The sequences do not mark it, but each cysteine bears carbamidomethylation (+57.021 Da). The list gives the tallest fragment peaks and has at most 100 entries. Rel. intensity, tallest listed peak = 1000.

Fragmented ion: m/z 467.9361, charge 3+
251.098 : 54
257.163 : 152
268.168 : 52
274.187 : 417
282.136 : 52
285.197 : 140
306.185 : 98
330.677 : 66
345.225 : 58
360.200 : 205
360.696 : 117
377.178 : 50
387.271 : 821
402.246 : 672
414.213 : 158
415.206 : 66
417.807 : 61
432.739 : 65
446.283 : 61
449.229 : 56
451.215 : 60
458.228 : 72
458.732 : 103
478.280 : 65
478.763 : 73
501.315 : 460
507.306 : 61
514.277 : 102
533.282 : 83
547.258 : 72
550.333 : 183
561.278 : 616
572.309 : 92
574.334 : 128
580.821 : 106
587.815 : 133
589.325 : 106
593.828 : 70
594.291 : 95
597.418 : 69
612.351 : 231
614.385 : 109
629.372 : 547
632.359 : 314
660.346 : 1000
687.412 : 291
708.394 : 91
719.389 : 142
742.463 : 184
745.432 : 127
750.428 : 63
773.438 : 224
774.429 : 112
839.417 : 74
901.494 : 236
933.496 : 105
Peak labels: y(2) (274.187); y(3) (345.225); y(4) (402.246); y(5) (501.315); y(6) (629.372); y(7) (742.463); b(4) (414.213); b(5) (561.278); b(6) (660.346); b(6)++ (330.677); b(7) (773.438); b(8) (901.494); y(2)-NH3 (257.163); y(6)-NH3 (612.351); a(5) (533.282); a(7) (745.432)
Matches: {"RGAEFVIQVGAVR": "near certain, 99%"}
Mods: none
Formula: C62H104N20O17
Theoretical neutral mass: 1400.7888 Da
Mass error: -1.7 ppm
Precursor neutral mass: 1400.786 Da
Residues the ladder does not order: R1-E4, V12-R13

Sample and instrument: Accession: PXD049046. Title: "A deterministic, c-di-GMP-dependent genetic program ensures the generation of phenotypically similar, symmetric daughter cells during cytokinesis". The specimen is from Myxococcus xanthus. Conditions of this sample: material: cells; treatment: biotin 100 µM and cephalexin 35 µg/ml; time: 4 h; medium: 1% CTT liquid medium; extract: streptavidin enrichment of biotinylated proteins, on-bead tryptic digest. Enzyme used for proteolysis: trypsin. Recorded with HCD fragmentation (instrument: Orbitrap Exploris 480).